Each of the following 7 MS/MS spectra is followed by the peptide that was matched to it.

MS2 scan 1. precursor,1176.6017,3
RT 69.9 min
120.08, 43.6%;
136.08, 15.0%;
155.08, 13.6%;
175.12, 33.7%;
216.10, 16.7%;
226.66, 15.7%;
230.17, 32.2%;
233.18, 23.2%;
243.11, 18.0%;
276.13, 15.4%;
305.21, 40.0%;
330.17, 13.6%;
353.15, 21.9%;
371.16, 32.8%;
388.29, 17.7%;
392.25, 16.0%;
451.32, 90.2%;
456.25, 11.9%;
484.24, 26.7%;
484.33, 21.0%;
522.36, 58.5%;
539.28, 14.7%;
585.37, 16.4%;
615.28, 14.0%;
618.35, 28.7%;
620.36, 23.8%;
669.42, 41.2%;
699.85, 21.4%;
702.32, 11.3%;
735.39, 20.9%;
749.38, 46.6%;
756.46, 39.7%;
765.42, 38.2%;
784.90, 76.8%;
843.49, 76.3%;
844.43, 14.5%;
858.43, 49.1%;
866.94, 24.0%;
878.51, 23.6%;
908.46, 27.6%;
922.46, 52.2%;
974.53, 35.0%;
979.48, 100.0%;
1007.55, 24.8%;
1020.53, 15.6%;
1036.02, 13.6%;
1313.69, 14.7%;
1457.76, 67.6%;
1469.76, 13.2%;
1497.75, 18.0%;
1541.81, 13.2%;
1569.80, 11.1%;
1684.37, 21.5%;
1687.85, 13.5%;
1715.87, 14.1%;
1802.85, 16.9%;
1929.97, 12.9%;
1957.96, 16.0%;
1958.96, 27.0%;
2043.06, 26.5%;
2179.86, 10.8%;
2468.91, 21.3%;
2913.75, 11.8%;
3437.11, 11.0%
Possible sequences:
  [TMTpro]-SVEERDSGSFVAFQNIPGSELMSSFAK[TMTpro], confident
Molecular formula: C143[13C]14H245N35[15N]4O50S
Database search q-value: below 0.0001
Protein's organism: Homo sapiens
Neutral mass: 3526.783 Da
Identified fragments: [(979.48, "b15++"), (451.32, "y1"), (784.90, "b12++"), (843.49, "y5"), (1457.76, "y11"), (522.36, "y2"), (922.46, "b14++"), (858.43, "b13++"), (749.38, "b11++"), (120.08, "Imm-F"), (669.42, "y3"), (305.21, "intact tag"), (756.46, "y4"), (974.53, "y6"), (371.16, "internal PGSE"), (1958.96, "b15 iso1"), (484.24, "internal PGSEL"), (620.36, "b3"), (699.85, "b10++"), (1497.75, "b11"), (243.11, "internal QN"), (392.25, "b1"), (1957.96, "b15"), (1020.53, "b6"), (276.13, "internal FQ"), (1715.87, "b13"), (615.28, "internal PGSELM"), (1036.02, "b16++"), (155.08, "internal PG"), (330.17, "internal SEL"), (1687.85, "a13"), (1469.76, "a11"), (1929.97, "a15")]

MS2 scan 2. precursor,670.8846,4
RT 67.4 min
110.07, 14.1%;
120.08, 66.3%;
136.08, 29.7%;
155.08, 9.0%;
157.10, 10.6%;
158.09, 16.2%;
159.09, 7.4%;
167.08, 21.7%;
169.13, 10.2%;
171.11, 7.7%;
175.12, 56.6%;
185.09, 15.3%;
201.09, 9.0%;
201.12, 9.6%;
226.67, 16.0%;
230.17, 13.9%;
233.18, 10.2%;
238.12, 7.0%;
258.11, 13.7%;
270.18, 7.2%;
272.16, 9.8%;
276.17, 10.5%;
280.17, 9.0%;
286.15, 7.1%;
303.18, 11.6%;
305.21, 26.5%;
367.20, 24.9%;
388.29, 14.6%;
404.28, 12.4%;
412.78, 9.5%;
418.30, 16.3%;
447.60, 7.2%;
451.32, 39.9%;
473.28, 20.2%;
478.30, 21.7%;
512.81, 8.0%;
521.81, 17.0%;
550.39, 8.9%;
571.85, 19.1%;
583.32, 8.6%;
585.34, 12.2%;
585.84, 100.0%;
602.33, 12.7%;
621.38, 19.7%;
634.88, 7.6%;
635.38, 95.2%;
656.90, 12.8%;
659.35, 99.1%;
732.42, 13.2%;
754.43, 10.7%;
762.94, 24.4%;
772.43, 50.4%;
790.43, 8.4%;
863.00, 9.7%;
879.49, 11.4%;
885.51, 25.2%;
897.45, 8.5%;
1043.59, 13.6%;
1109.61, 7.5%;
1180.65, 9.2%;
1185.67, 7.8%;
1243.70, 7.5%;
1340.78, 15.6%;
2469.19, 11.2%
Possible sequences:
  [TMTpro]-SK[TMTpro]MSQVAPSLSALIGEAVGAR, confident
Molecular formula: C104[13C]14H204N28[15N]4O35S
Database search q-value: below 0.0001
Protein's organism: Homo sapiens
Neutral mass: 2679.509 Da
Identified fragments: [(585.84, "b5++"), (659.35, "y7"), (635.38, "b6++"), (175.12, "y1"), (772.43, "y8"), (305.21, "intact tag"), (885.51, "y9"), (762.94, "b9++"), (478.30, "b3++"), (167.08, "internal PS-H2O"), (473.28, "y5"), (521.81, "b4++"), (158.09, "y1-NH3"), (1340.78, "b7"), (185.09, "internal PS"), (258.11, "internal GEA"), (1043.59, "y11"), (602.33, "y6"), (303.18, "y3"), (157.10, "internal VG"), (272.16, "internal LSA"), (863.00, "b11++"), (201.12, "internal SL"), (412.78, "b2++"), (201.09, "internal EA"), (512.81, "b4-H2O++"), (171.11, "internal VA"), (1243.70, "y13"), (286.15, "y3-NH3")]

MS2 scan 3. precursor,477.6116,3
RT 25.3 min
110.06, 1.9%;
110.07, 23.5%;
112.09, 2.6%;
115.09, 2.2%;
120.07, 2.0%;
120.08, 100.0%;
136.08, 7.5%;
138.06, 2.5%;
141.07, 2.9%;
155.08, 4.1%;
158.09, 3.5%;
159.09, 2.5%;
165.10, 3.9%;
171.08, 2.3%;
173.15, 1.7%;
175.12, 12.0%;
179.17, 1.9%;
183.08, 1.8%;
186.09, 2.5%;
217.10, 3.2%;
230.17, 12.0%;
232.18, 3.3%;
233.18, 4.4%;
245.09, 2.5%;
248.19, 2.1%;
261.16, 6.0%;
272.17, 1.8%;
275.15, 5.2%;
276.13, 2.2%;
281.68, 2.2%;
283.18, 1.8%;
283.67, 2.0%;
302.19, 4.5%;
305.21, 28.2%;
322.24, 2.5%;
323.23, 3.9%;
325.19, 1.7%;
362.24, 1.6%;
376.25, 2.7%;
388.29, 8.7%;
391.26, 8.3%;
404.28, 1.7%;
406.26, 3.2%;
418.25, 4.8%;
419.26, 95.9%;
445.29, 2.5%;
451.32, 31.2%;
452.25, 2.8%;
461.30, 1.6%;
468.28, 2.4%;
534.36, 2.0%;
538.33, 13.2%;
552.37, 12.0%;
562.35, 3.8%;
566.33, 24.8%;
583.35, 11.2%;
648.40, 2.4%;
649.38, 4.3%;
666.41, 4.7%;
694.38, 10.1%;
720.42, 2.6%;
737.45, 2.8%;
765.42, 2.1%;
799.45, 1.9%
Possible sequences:
  [TMTpro]-NFQANTK[TMTpro], confident
Molecular formula: C51[13C]14H105N13[15N]4O18
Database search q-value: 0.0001
Protein's organism: Homo sapiens
Neutral mass: 1429.813 Da
Identified fragments: [(120.08, "Imm-F"), (419.26, "b1"), (451.32, "y1"), (305.21, "intact tag"), (566.33, "b2"), (538.33, "a2"), (552.37, "y2"), (694.38, "b3"), (391.26, "a1"), (666.41, "y3"), (649.38, "y3-NH3"), (158.09, "internal AN-CO"), (737.45, "y4"), (720.42, "y4-NH3"), (186.09, "internal AN"), (648.40, "y3-H2O"), (276.13, "internal FQ"), (765.42, "b4"), (534.36, "y2-H2O"), (325.19, "y3-NH3++")]

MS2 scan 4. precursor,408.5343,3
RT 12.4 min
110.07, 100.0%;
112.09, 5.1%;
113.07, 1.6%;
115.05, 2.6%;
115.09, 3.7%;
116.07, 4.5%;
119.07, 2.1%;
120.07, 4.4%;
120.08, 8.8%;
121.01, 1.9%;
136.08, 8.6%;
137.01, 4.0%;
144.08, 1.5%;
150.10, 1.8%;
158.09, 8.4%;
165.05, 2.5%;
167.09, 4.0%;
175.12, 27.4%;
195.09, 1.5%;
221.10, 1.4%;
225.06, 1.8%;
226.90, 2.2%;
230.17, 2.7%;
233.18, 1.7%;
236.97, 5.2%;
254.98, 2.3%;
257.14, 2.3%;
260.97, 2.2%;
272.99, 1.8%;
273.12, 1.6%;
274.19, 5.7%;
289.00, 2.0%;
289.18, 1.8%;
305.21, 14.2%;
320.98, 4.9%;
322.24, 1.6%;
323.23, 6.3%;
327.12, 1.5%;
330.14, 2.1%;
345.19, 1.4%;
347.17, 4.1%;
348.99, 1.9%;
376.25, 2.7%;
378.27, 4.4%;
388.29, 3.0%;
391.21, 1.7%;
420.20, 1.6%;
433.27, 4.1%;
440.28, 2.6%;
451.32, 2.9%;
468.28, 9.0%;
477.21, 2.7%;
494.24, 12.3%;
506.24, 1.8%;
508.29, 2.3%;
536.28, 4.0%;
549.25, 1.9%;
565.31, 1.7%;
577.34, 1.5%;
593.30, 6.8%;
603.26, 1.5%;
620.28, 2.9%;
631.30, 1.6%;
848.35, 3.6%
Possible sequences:
  [TMTpro]-AGCGHFGDR, confident
Molecular formula: C45[13C]7H79N15[15N]2O15S
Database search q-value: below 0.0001
Protein's organism: Homo sapiens
Neutral mass: 1222.581 Da
Identified fragments: [(110.07, "Imm-H"), (175.12, "y1"), (305.21, "intact tag"), (494.24, "y4"), (120.08, "Imm-F"), (158.09, "y1-NH3"), (593.30, "b4"), (112.09, "Imm-R-NH3"), (347.17, "y3"), (433.27, "b2"), (536.28, "b3"), (167.09, "internal GH-CO"), (848.35, "y8"), (477.21, "y4-NH3"), (376.25, "b1"), (508.29, "a3"), (330.14, "y3-NH3"), (565.31, "a4"), (273.12, "y2-NH3"), (631.30, "y5"), (195.09, "internal GH")]

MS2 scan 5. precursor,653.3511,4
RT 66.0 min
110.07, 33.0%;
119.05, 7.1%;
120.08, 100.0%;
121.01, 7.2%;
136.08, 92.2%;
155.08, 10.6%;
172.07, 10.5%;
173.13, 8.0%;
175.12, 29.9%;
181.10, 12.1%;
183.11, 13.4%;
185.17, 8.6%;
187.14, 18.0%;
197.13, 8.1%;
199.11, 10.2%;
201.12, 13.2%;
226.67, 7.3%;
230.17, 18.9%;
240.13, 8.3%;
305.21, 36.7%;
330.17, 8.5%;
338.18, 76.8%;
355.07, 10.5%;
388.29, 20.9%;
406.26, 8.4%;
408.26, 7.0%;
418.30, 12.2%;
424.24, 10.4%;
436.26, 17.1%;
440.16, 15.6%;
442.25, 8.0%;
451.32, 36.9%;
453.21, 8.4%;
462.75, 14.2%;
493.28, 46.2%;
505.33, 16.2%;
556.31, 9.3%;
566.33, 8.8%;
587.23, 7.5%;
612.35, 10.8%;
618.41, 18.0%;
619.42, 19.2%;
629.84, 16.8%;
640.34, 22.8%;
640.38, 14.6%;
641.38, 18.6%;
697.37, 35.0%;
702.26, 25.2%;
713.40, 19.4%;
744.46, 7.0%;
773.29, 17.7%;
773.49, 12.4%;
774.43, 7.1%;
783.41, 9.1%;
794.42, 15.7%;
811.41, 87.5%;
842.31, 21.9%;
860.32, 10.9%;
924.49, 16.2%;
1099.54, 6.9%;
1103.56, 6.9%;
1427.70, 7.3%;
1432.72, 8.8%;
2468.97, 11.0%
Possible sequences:
  [TMTpro]-MGFGNLVTLDFPK[TMTpro]EDYR, confident
Molecular formula: C107[13C]14H186N24[15N]4O33S
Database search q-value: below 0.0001
Protein's organism: Homo sapiens
Neutral mass: 2609.375 Da
Identified fragments: [(120.08, "Imm-F"), (136.08, "Imm-Y"), (811.41, "b5"), (338.18, "y2"), (493.28, "b2"), (305.21, "intact tag"), (697.37, "b4"), (175.12, "y1"), (640.34, "b3"), (436.26, "b1"), (629.84, "y7++"), (924.49, "b6"), (794.42, "y10++"), (183.11, "internal VT-H2O"), (201.12, "internal VT"), (612.35, "a3"), (172.07, "internal GN"), (556.31, "y6++"), (783.41, "a5"), (330.17, "internal TLD"), (453.21, "y3"), (173.13, "internal VT-CO"), (774.43, "internal PK[TMTpro]ED"), (408.26, "a1")]

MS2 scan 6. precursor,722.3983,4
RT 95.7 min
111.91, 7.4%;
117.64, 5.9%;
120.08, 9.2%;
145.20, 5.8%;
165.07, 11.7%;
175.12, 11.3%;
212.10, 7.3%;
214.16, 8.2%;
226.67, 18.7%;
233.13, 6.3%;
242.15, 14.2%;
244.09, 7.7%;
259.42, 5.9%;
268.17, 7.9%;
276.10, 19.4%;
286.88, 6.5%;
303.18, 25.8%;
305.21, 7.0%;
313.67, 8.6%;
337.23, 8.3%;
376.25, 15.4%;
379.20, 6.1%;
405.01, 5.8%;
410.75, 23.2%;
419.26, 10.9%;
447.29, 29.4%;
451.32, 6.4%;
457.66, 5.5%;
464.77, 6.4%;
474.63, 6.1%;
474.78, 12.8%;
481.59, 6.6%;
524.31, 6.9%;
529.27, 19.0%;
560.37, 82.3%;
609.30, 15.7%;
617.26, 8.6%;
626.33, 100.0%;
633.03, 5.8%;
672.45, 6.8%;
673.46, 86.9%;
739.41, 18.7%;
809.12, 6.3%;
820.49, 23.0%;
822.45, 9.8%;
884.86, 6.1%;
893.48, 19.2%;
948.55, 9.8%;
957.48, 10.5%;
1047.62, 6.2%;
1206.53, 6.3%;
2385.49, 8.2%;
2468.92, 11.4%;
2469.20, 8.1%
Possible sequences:
  [TMTpro]-AALIM[Oxidation]QVLQLTADQIAM[Oxidation]LPPEQR, confident
Molecular formula: C120[13C]7H217N31[15N]2O38S2
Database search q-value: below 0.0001
Neutral mass: 2885.564 Da
Identified fragments: [(626.33, "y5"), (673.46, "b4"), (560.37, "b3"), (447.29, "b2"), (303.18, "y2"), (820.49, "b5"), (276.10, "internal M[Oxidation]Q"), (893.48, "y8-CH4SO"), (529.27, "y4"), (739.41, "y6"), (609.30, "y5-NH3"), (376.25, "b1"), (242.15, "internal LQ"), (175.12, "y1"), (957.48, "y8"), (822.45, "y7-CH4SO"), (948.55, "b6"), (313.67, "y5++"), (214.16, "internal LQ-CO"), (244.09, "internal DQ"), (305.21, "intact tag"), (1047.62, "b7")]

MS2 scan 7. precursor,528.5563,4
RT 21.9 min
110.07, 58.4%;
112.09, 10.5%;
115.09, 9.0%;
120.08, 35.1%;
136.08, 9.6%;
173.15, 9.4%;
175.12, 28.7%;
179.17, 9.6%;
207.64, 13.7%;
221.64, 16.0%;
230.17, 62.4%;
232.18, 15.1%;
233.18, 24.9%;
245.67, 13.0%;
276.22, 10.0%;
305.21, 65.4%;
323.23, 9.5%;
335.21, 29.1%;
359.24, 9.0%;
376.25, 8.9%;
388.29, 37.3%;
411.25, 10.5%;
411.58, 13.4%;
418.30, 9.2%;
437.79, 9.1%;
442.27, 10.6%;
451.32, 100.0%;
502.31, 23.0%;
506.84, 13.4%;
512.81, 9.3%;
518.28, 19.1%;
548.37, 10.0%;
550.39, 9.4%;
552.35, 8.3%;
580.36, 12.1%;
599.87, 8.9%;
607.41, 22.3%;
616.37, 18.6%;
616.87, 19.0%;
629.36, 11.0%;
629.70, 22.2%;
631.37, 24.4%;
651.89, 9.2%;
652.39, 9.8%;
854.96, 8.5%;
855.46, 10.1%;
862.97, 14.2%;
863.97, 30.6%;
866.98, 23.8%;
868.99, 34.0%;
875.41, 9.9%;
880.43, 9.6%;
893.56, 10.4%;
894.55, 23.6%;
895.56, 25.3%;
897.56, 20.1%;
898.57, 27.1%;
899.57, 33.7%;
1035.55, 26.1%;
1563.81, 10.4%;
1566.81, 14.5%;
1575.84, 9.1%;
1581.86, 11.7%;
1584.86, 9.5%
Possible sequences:
  [TMTpro]-M[Oxidation]RGTFADK[TMTpro]EK[TMTpro], fairly confident
Molecular formula: C74[13C]21H158N18[15N]6O26S
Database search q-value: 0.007
Protein's organism: Homo sapiens
Neutral mass: 2110.196 Da
Identified fragments: [(451.32, "y1"), (305.21, "intact tag"), (120.08, "Imm-F"), (1035.55, "b7-CH4SO"), (506.84, "y3++"), (580.36, "y2"), (112.09, "Imm-R-NH3"), (599.87, "y5++")]

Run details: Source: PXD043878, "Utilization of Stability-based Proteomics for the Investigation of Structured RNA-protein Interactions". The sample material stems from Homo sapiens. Conditions of this sample: strain: LNCaP; material: nuclear lysate. The peptides result from digestion with trypsin. Acquisition details: instrument Orbitrap Exploris 480, fragmentation HCD.